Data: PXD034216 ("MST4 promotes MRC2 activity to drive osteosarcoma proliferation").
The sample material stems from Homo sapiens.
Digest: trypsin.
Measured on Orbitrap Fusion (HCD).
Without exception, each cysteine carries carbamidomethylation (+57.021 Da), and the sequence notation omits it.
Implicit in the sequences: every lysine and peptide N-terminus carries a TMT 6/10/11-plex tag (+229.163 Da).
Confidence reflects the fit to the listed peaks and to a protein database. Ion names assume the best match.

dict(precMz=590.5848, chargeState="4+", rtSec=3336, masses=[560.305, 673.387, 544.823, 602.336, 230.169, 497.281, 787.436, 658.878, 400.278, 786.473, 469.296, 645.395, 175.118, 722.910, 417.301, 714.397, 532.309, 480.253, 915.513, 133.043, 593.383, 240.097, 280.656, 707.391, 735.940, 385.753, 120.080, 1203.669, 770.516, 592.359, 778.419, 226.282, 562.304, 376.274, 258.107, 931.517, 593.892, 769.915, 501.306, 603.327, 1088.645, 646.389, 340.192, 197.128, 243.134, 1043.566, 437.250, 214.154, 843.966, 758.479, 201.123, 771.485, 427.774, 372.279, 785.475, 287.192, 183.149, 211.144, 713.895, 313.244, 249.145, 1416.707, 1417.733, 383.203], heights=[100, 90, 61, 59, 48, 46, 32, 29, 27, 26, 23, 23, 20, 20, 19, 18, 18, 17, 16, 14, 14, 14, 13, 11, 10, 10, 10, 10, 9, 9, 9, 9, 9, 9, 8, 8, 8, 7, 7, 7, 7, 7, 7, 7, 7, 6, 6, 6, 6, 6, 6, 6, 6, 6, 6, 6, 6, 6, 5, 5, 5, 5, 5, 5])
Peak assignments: {"175.118": "y1 +R", "497.281": "y4 +PPQ", "249.145": "y4²⁺", "427.774": "y5²⁺ +K", "501.306": "y6²⁺ +F", "1088.645": "y7 +S", "544.823": "y7²⁺", "1203.669": "y8 +D", "602.336": "y8²⁺", "658.878": "y9²⁺ +I", "722.910": "y10²⁺ +Q", "787.436": "y11²⁺ +E", "843.966": "y12²⁺ +L", "287.192": "b1 +G", "400.278": "b2 +L", "560.305": "b3 +C", "673.387": "b4 +L", "786.473": "b5 +L", "915.513": "b6 +E", "1043.566": "b7 +Q", "383.203": "y3-NH3", "480.253": "y4-NH3", "713.895": "y10-H2O²⁺", "714.397": "y10-NH3²⁺", "778.419": "y11-H2O²⁺", "372.279": "a2", "532.309": "a3", "645.395": "a4", "758.479": "a5", "240.097": "internal EQ-H2O", "243.134": "internal LE", "258.107": "internal EQ", "707.391": "internal DSFK", "120.080": "imm(F)", "133.043": "imm(C(cam))", "230.169": "cleaved tag"}
Peptide matches: {"GLCLLEQIDSFKPPQR": "99%"}
Error: -1.5 ppm | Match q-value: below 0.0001 | Organism: Homo sapiens